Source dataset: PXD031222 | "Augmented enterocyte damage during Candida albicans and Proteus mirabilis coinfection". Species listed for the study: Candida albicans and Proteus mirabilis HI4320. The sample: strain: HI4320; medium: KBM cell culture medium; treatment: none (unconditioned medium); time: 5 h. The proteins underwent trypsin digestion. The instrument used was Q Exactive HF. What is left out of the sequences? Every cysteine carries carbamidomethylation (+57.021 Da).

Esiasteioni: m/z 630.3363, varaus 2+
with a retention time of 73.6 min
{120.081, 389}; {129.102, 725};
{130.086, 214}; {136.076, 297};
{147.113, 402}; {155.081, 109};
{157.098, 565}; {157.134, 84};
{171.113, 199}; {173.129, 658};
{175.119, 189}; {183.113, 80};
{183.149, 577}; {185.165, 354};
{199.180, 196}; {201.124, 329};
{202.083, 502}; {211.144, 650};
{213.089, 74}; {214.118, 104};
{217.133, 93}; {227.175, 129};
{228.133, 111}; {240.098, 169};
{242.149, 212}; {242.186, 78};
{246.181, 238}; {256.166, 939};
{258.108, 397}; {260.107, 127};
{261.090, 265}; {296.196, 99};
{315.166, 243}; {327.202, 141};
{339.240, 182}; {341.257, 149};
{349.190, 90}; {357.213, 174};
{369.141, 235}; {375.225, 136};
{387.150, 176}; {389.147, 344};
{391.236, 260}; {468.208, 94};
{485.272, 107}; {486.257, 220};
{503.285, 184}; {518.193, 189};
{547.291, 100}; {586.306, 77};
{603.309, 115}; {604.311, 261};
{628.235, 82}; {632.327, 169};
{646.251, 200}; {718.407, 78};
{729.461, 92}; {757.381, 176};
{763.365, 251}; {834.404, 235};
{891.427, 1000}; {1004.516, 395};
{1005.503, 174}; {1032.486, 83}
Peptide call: VGVIGAMEQEVK
Certainty: 0.99
Competing matches: none
Modifications: none
Formula: C54H94N14O18S
Intensity explained: 46%
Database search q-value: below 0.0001
Precursor neutral mass: 1258.658 Da
Order not shown by the fragments: V1-G2
Annotated peaks:
147.113	y1
246.181	y2
375.225	y3
503.285	y4
632.327	y5
763.365	y6
834.404	y7
891.427	y8
1004.516	y9
157.098	b2
256.166	b3
130.086	y1-NH3
357.213	y3-H2O
485.272	y4-H2O
486.257	y4-NH3
129.102	a2
242.149	int IGA
260.107	int GAM
327.202	int GVIG
369.141	int EQE-H2O
387.150	int EQE
389.147	int MEQ
518.193	int MEQE